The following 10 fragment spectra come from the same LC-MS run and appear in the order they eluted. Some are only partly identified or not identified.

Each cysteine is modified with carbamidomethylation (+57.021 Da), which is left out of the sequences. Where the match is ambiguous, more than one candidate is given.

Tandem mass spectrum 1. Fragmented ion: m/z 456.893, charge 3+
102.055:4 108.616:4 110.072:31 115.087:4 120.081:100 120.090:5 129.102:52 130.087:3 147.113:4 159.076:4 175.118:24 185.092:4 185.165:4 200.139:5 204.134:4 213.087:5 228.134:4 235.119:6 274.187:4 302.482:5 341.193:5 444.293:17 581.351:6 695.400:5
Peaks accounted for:
120.081  imm(F)
110.072  imm(H)
175.118  y1+
444.293  y4+
581.351  y5+
213.087  int(PD)
695.400  y6+
185.092  int(PD-CO)
274.187  y2+
Peptide call: FPDADQNHGIVR [0.90]

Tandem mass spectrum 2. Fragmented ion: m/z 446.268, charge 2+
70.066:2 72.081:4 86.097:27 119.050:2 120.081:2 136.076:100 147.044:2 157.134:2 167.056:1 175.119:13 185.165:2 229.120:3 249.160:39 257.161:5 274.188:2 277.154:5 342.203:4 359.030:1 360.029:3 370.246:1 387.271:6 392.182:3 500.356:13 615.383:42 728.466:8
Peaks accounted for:
136.076  imm(Y)
615.383  y5+
249.160  a2+
86.097  imm(L/I)
500.356  y4+
175.119  y1+
728.466  y6+
387.271  y3+
277.154  b2+
257.161  y2-NH3+
72.081  imm(V)
342.203  int(LDL)
392.182  b3+
229.120  int(LD)
274.188  y2+
370.246  y3-NH3+
Peptide call: YLDLIVR [0.75]; else YLDLLVR [0.25]

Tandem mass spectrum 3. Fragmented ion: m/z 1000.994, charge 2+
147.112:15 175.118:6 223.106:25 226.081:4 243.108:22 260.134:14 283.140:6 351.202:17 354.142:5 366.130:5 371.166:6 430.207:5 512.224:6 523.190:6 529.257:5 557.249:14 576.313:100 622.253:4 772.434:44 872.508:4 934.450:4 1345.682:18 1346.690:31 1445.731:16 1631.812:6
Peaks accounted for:
576.313  y5+
772.434  y7+
243.108  b3+
1345.682  y13+
351.202  y3+
147.112  y1+
557.249  b5+
283.140  int(PQG)
371.166  b4+
430.207  int(PQGF)
354.142  b4-NH3+
226.081  b3-NH3+
Peptide call: GANQWVGDSQSVPVPQGFK [0.90]

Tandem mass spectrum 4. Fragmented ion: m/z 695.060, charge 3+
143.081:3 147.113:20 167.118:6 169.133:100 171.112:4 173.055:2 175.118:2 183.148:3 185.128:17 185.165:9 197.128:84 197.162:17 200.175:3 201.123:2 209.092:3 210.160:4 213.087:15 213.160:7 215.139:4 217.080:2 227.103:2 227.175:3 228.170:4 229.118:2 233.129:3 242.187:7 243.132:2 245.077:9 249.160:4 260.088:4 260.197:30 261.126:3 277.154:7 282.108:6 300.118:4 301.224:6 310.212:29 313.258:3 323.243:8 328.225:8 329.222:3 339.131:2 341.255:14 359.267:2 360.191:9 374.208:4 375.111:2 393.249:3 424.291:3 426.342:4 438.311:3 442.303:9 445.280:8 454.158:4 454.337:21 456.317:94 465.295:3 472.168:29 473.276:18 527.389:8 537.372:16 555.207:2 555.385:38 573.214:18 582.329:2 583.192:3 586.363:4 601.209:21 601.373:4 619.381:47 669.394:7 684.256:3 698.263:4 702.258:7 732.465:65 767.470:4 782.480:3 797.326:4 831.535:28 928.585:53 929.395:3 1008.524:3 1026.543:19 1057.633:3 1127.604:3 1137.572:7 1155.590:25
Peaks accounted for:
169.133  int(PV-CO)
456.317  y4+
197.128  int(PV)
732.465  y6+
928.585  y8+
619.381  y5+
555.385  b5+
260.197  y2+
472.168  int(PDSGD)
310.212  int(PVI)
831.535  y7+
1155.590  b11+
601.209  int(PDSGDE)
454.337  b4+
147.113  y1+
1026.543  b10+
473.276  int(PVIY)
537.372  b5-H2O+
213.087  int(PD)
341.255  b3+
185.165  int(VI-CO)
360.191  int(YPV)
245.077  int(DE)
527.389  a5+
328.225  int(ILT)
323.243  b3-H2O+
669.394  int(PVIYPV)
277.154  int(IY)
1137.572  b11-H2O+
242.187  y2-H2O+
213.160  int(VI)
282.108  int(PDS-H2O)
260.088  int(DSG)
767.470  b7+
228.170  b2+
300.118  int(PDS)
249.160  int(IY-CO)
210.160  b2-H2O+
374.208  int(IYP)
215.139  int(LT)
426.342  a4+
313.258  a3+
1057.633  y9+
227.175  int(IL)
209.092  int(EP-H2O)
233.129  int(YP-CO)
200.175  a2+
261.126  int(YP)
1008.524  b10-H2O+
217.080  int(DE-CO)
359.267  y3+
227.103  int(EP)
173.055  int(GD)
Peptide call: KVILTPDSGDEPVIYPVLK [0.99]

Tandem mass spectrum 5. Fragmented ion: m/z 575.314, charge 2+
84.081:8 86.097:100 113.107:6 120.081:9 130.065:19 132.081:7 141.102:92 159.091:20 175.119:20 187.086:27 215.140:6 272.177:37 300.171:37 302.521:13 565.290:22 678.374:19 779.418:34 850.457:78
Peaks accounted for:
86.097  imm(L/I)
850.457  y7+
272.177  a2+
300.171  b2+
779.418  y6+
565.290  y4+
159.091  imm(W)
175.119  y1+
678.374  y5+
120.081  imm(F)
215.140  int(TL)
Peptide call: LWATLGFWR [0.99]

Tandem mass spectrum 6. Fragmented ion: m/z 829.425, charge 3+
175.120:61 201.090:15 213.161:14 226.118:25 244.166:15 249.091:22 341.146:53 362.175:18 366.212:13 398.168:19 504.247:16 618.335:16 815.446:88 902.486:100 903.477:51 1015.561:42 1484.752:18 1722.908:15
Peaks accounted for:
902.486  y8+
815.446  y7+
175.120  y1+
341.146  int(PGAD)
1015.561  y9+
226.118  int(PGA)
249.091  b2+
398.168  int(PGADG)
362.175  b3+
504.247  b5+
Peptide call: TM[Oxidation]LAALGLDTPGADGALSPVEALMR [0.90]

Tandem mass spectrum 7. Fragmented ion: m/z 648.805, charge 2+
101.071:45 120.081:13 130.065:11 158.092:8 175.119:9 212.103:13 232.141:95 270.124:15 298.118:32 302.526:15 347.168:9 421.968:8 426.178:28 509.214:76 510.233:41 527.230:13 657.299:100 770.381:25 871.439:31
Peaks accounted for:
657.299  y5+
232.141  y2+
509.214  b4-H2O+
101.071  imm(Q)
510.233  y4+
298.118  b2+
871.439  y7+
426.178  b3+
770.381  y6+
270.124  a2+
527.230  b4+
120.081  imm(F)
175.119  y1+
347.168  y3+
158.092  y1-NH3+
Peptide call: [Gln->pyro-Glu]-QWQTLFYDGR [0.99]

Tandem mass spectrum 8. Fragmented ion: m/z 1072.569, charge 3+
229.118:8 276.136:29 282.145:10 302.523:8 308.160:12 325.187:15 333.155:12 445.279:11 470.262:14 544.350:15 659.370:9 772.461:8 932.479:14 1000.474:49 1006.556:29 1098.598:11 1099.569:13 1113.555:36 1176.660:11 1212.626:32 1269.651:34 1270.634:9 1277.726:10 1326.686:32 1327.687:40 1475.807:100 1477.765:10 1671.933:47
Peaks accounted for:
1475.807  y15+
1000.474  b9+
1671.933  y17+
1113.555  b10+
1269.651  b12+
1212.626  b11+
276.136  int(FQ)
1006.556  y10+
544.350  y6+
325.187  int(QPV)
470.262  int(QELV)
333.155  int(GFQ)
1176.660  y12+
445.279  y5+
1277.726  y13+
659.370  y7+
229.118  int(LD)
772.461  y8+
Peptide call: LPTAWSSQELVGFQPVPTTGLSFLDVGVAAK [0.90]

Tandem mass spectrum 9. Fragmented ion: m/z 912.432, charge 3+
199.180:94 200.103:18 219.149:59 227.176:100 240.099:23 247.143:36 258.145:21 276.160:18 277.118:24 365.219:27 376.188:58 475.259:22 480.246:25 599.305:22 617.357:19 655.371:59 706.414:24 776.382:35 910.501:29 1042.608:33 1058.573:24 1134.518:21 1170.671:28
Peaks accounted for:
219.149  a2+
376.188  b3+
247.143  b2+
910.501  y8+
365.219  y3+
480.246  y4+
706.414  y6+
475.259  b4+
258.145  int(GIS)
Peptide call: VFEVMGISDEQADEQFGFLLDAFK [0.90]

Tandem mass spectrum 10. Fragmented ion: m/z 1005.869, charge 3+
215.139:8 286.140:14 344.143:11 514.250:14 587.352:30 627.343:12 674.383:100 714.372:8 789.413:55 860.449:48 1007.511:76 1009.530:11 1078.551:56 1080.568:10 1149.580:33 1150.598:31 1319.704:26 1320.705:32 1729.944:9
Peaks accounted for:
674.383  y6+
1007.511  y9+
1078.551  y10+
789.413  y7+
860.449  y8+
1149.580  y11+
1320.705  y13+ iso1
587.352  y5+
1319.704  y13+
514.250  b5+
286.140  b3+
627.343  b6+
344.143  int(DLD)
1080.568  y21++
1729.944  y17+
215.139  int(LT)
714.372  b7+
Peptide call: GLDLDLSAASELTPTLVGLAAFADSPTTIR [0.90]

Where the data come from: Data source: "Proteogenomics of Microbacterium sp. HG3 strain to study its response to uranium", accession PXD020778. Sample origin: Microbacterium sp. Sample details: strain: HG3. Digestion enzyme: trypsin. For these measurements the instrument was Q Exactive HF.